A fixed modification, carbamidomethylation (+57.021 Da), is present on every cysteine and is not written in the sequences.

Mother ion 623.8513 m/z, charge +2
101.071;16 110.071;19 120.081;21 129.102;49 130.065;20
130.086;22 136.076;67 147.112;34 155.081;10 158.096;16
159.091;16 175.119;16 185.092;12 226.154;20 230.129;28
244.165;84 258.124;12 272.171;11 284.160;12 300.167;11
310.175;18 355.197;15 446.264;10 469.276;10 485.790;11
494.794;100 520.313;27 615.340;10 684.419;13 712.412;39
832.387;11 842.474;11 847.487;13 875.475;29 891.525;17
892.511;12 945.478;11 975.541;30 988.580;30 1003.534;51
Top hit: RFTPPIYQPK
Confidence: very high
Other possibilities: -
PTMs: none | Calculated mass: 1245.6870 Da | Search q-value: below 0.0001 | From protein: Large ribosomal subunit protein mL45 (MRPL45, Q9BRJ2) | Stretches of unproven order: R1-T3
Annotation:
101.071;16 [immonium Q] 110.071;19 [unknown] 120.081;21 [immonium F] 129.102;49 [y1-H2O] 130.065;20 [unknown]
130.086;22 [y1-NH3] 136.076;67 [immonium Y] 147.112;34 [y1] 155.081;10 [unknown] 158.096;16 [unknown]
159.091;16 [unknown] 175.119;16 [unknown] 185.092;12 [unknown] 226.154;20 [y2-H2O] 230.129;28 [unknown]
244.165;84 [y2] 258.124;12 [unknown] 272.171;11 [unknown] 284.160;12 [unknown] 300.167;11 [b5^2+]
310.175;18 [unknown] 355.197;15 [y3-NH3] 446.264;10 [unknown] 469.276;10 [unknown] 485.790;11 [unknown]
494.794;100 [unknown] 520.313;27 [unknown] 615.340;10 [precursor-NH3^2+] 684.419;13 [a6] 712.412;39 [b6]
832.387;11 [unknown] 842.474;11 [y7] 847.487;13 [unknown] 875.475;29 [b7] 891.525;17 [unknown]
892.511;12 [unknown] 945.478;11 [unknown] 975.541;30 [a8] 988.580;30 [unknown] 1003.534;51 [b8]

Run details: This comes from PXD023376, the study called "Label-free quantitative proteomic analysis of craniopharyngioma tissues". Species sampled: Homo sapiens. The protease used was trypsin. Which instrument and fragmentation? Q Exactive Plus and HCD.